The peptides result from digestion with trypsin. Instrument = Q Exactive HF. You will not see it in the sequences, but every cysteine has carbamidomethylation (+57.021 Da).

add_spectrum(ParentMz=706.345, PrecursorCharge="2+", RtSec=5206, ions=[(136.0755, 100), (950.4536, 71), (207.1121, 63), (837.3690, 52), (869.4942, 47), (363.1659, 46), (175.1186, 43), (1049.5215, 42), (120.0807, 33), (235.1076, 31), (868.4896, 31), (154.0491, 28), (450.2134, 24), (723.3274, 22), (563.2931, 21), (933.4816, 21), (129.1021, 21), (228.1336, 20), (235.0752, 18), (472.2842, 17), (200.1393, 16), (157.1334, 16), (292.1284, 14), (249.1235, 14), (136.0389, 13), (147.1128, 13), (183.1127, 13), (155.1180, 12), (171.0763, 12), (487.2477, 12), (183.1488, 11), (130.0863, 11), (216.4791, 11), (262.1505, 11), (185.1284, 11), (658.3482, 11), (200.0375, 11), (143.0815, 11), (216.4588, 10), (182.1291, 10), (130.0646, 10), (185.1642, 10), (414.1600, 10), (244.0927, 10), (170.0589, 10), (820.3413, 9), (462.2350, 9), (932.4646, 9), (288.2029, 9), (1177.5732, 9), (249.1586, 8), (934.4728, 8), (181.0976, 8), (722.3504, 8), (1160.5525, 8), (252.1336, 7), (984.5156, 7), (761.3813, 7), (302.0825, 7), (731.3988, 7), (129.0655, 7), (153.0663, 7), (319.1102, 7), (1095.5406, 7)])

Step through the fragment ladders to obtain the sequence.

Precursor m/z 706.345 at 2+ works out to 1410.675 Da neutral mass.

Stepping through the y ions from the C-terminus, beginning from water plus a proton (19.018):
y1 175.1186: +156.1008 = R
y2 262.1505: +87.0319 = S
y4 450.2134: +188.0629 = possibly G + M, or S + T (order not shown)
y5 563.2931: +113.0797 = L/I
y6 723.3274: +160.0343 = C(+57.02)
y7 837.3690: +114.0416 = N
y8 950.4536: +113.0846 = L/I
y9 1049.5215: +99.0679 = V
y10 1177.5732: +128.0517 = Q
Delta mass, final y ion to intact peptide (MH+): 234.11 = possibly A + Y, or F + S, or H + P (order not shown)

Here is the b series, read from the N-terminus and starting from a proton (1.007):
b2 235.1076: +234.1003 = possibly A + Y, or F + S, or H + P (order not shown)
b3 363.1659: +128.0583 = Q
b4 462.2350: +99.0691 = V

Reading, N- to C-terminus: <gap 234.1003>QVLNCL<gap 188.0629>SR (unresolved stretches are given as masses). Any L could be I.

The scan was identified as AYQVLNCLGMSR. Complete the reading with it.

Gap 234.1003 -> AY (234.100)
Gap 188.0629 -> GM (188.062)
Whole peptide: calculated 1410.675 Da, measured 1410.675.

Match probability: 0.99
Labelled peaks: 136.08 -> imm Y, 175.12 -> y1, 200.14 -> int QV-CO, 207.11 -> a2, 228.13 -> int QV, 235.11 -> b2, 262.15 -> y2, 292.13 -> int YQ, 363.17 -> b3, 450.21 -> y4, 462.24 -> b4, 563.29 -> y5, 723.33 -> y6, 820.34 -> y7-NH3, 837.37 -> y7, 950.45 -> y8, 1049.52 -> y9, 1160.55 -> y10-NH3, 1177.57 -> y10